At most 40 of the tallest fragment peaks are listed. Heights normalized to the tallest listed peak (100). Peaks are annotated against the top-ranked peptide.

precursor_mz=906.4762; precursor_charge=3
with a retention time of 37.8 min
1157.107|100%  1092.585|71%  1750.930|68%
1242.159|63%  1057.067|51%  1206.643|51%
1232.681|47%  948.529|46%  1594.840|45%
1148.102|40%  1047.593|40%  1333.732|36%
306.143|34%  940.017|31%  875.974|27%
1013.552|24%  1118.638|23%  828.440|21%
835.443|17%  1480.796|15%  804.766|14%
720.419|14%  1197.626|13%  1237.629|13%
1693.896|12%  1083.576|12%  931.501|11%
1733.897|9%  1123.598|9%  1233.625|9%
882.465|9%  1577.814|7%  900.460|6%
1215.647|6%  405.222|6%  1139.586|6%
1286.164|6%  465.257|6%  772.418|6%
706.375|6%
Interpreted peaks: y6 at 720.42, y7 +D at 835.44, y8 +I at 948.53, y9 +V at 1047.59, y10 +A at 1118.64, y11 +N at 1232.68, y12 +T at 1333.73, y13 +F at 1480.80, y14 +N at 1594.84, y15 +V at 1693.90, y16 +G at 1750.93, y16 2+ at 875.97, y17 2+ +K at 940.02, y18 2+ +F at 1013.55, y19 2+ +S at 1057.07, y20 2+ +A at 1092.59, y21 2+ +E at 1157.11, y22 2+ +V at 1206.64, y22 3+ at 804.77, y23 2+ +A at 1242.16, y23 3+ at 828.44, b3 +AYA at 306.14, b12 at 1237.63, b24 2+ at 1286.16, y8-NH3 at 931.50, y11-NH3 at 1215.65, y14-NH3 at 1577.81, y16-NH3 at 1733.90, y20-H2O 2+ at 1083.58, y21-H2O 2+ at 1148.10
Candidate: AYAVEASFKGVNFTNAVIDRVNFGK, 99%
Modifications: none
Chemical formula: C124H189N33O36
Precursor mass error: +3.5 ppm
Bond coverage: 19 of 24
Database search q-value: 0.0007
Precursor neutral mass: 2716.407 Da

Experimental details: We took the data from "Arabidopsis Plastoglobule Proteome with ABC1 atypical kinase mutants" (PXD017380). The sample was obtained from Arabidopsis thaliana. Sample details: strain: Col-0; time: 2.5 weeks growth; medium: soil, 16 hour photoperiod. For digestion, trypsin was used. Acquisition was done on Q Exactive.